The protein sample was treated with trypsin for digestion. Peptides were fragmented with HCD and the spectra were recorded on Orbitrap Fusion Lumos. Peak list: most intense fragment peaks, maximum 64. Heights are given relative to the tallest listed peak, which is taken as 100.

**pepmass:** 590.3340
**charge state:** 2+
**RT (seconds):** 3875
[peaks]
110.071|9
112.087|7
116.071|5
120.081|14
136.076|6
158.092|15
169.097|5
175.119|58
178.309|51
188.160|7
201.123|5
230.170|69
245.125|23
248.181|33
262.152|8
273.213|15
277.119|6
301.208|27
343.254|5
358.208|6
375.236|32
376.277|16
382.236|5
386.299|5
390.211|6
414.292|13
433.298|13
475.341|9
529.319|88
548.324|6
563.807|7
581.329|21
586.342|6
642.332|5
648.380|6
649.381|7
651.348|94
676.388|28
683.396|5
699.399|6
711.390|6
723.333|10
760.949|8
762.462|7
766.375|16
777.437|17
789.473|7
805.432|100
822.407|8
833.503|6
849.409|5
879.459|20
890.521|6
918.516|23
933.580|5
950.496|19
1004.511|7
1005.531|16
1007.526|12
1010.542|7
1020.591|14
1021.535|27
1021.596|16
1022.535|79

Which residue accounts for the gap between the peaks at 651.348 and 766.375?
That is a gap of 115.027, so it matches aspartate (D) (residue mass 115.027).

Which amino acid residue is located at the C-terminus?
Arginine [R].

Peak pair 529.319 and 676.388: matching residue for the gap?
The step is 147.069; phenylalanine (F) has residue mass 147.068 and matches it.

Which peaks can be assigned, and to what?
y1 175.119 | y2 262.152 | y3 375.236 | y5 651.348 | y6 766.375 | y7 879.459 | b1 301.208 | b2 414.292 | b3 529.319 | b4 676.388 | b5 805.432 | b6 918.516 | y1-NH3 158.092 | y2-NH3 245.125 | y3-NH3 358.208 | a1 273.213 | a2 386.299 | a5 777.437 | a6 890.521 | parent-H2O++ 581.329 | IS internal 201.123 | FE internal 277.119 | Imm-R-NH3 112.087 | Imm-F 120.081 | cleaved tag 230.170

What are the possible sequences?
#1 [+229.1629]-AIDFEISR: 0.99

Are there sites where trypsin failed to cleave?
The peptide contains none.

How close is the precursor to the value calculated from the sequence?
Using the theoretical m/z of 590.3322, one obtains an error of +3.1 ppm.